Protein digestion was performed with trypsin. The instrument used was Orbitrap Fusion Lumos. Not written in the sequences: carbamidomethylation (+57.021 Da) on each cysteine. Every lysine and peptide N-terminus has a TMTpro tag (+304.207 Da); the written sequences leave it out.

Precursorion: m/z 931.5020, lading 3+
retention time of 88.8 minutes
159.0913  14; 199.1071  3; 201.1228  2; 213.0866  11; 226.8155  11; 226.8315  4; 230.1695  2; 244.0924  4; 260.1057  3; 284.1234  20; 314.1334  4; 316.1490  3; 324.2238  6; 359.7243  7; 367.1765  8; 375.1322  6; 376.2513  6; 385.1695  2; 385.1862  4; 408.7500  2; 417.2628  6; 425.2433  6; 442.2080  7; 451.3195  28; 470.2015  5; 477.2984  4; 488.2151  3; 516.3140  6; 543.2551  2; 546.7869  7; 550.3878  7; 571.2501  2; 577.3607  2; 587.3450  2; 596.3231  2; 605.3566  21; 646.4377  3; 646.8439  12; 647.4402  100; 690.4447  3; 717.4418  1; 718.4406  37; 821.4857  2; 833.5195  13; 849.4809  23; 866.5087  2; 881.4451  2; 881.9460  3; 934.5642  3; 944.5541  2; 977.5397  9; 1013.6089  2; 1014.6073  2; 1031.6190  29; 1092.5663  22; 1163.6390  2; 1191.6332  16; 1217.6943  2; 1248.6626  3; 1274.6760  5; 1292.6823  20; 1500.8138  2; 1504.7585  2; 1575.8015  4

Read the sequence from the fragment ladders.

The neutral mass calculated from the precursor m/z 931.5020 and charge 3+ is 2791.484 Da.

y series read C-terminus first; origin at water plus a proton (19.018):
y1 451.3195: +432.3017 = K(+304.21)
y2 550.3878: +99.0683 = V
y3 647.4402: +97.0524 = P
y4 833.5195: +186.0793 = W
y5 934.5642: +101.0447 = T
y6 1031.6190: +97.0548 = P
y7 1217.6943: +186.0753 = W
y? 1500.8138: +283.1195 = a gap that fits P + W (order open)
Whole peptide (MH+) minus the last y ion: 1291.68 = a stretch of undetermined residues

b series, reading in from the N-terminus, initial value a proton (1.007):
b1 376.2513: +375.2440 = A with the terminal +304.21
b2 477.2984: +101.0471 = T
b3 605.3566: +128.0582 = Q
b4 718.4406: +113.0840 = L/I
b5 849.4809: +131.0403 = M
b6 977.5397: +128.0588 = Q
b7 1092.5663: +115.0266 = D
b8 1191.6332: +99.0669 = V
b9 1292.6823: +101.0491 = T
b11 1504.7585: +212.0762 = a gap that fits D + P (order open)
b12 1575.8015: +71.0430 = A

Sequence with mass gaps: ATQLMQDVT[212.0762]AWPTWPVK. L = Leu or Ile.

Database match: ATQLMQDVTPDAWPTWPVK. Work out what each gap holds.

PD weighs 212.080, for the gap of 212.0762.
Peptide mass: 2791.486 Da (calculated).

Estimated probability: 99%
Peak assignments: 159.0913 [W immonium] | 199.1071 [internal-TP] | 201.1228 [internal-VT] | 213.0866 [internal-PD] | 244.0924 [internal-QD] | 260.1057 [internal-MQ] | 284.1234 [internal-PDA] | 314.1334 [internal-TPD] | 316.1490 [internal-DVT] | 324.2238 [y3++] | 367.1765 [internal-WPT-H2O] | 375.1322 [internal-MQD] | 376.2513 [b1] | 385.1695 [internal-TPDA] | 385.1862 [internal-WPT] | 408.7500 [y4-NH3++] | 417.2628 [y4++] | 451.3195 [y1] | 470.2015 [internal-PDAW] | 477.2984 [b2] | 488.2151 [internal-LMQD] | 516.3140 [y6++] | 550.3878 [y2] | 577.3607 [a3] | 587.3450 [b3-H2O] | 605.3566 [b3] | 647.4402 [y3] | 690.4447 [a4] | 718.4406 [b4] | 821.4857 [a5] | 833.5195 [y4] | 849.4809 [b5] | 934.5642 [y5] | 977.5397 [b6] | 1013.6089 [y6-H2O] | 1014.6073 [y6-H2O isotope] | 1031.6190 [y6] | 1092.5663 [b7] | 1163.6390 [a8] | 1191.6332 [b8] | 1217.6943 [y7] | 1274.6760 [b9-H2O] | 1292.6823 [b9] | 1500.8138 [y10] | 1504.7585 [b11] | 1575.8015 [b12]